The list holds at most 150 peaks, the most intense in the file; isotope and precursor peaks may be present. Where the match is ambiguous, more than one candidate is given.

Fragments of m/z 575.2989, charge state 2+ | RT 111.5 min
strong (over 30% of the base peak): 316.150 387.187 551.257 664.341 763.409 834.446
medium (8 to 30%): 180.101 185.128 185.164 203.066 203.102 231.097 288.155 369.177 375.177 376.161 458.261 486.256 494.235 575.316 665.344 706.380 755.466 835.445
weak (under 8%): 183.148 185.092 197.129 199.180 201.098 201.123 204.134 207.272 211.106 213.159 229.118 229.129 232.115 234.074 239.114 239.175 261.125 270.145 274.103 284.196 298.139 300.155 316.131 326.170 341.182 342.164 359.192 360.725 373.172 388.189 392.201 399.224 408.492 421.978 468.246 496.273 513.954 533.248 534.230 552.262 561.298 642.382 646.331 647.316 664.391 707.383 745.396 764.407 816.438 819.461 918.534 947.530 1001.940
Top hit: SDLAVIGTW[Dioxidation]R
Certainty: high
Mods: dioxidation on W9 | Formula: C50H80N14O17 | Calculated mass: 1148.5826 Da | Error: +0.6 ppm | Bond coverage: 6 of 9 | Species: Chlorobaculum tepidum | Neutral mass: 1148.583 Da
Fragment annotation:
| m/z | ion |
|---|---|
| 664.34 | y5 |
| 551.26 | y4 |
| 763.41 | y6 |
| 316.15 | b3 |
| 387.19 | b4 |
| 834.45 | y7 |
| 375.18 | y2-18 |
| 486.26 | b5 |
| 203.07 | b2 |
| 376.16 | y2-17 |
| 185.13 | internal LA |
| 665.34 | y5 M+1 |
| 494.24 | y3 |
| 835.45 | y7 M+1 |
| 185.16 | internal VI-28 |
| 288.16 | a3 |
| 369.18 | b4-18 |
| 458.26 | a5 |
| 646.33 | y5-18 |
| 300.16 | internal DLA |
| 947.53 | y8 |
| 284.20 | internal LAV |
| 533.25 | y4-18 |
| 201.12 | internal DL-28 |
| 647.32 | y5-17 |
| 745.40 | y6-18 |
| 764.41 | y6 M+1 |
| 816.44 | y7-18 |
| 229.12 | internal DL |
| 468.25 | b5-18 |
| 298.14 | b3-18 |
| 359.19 | a4 |
| 534.23 | y4-17 |
| 399.22 | internal DLAV |
| 213.16 | internal VI |
| 552.26 | y4 M+1 |
| 388.19 | b4 M+1 |

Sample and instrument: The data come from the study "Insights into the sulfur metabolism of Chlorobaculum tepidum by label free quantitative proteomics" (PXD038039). Source organism: Chlorobaculum tepidum TLS. The sample: material: whole cell lysate; time: 40 hours post incubation. The proteins underwent trypsin digestion. Fragmentation used: HCD.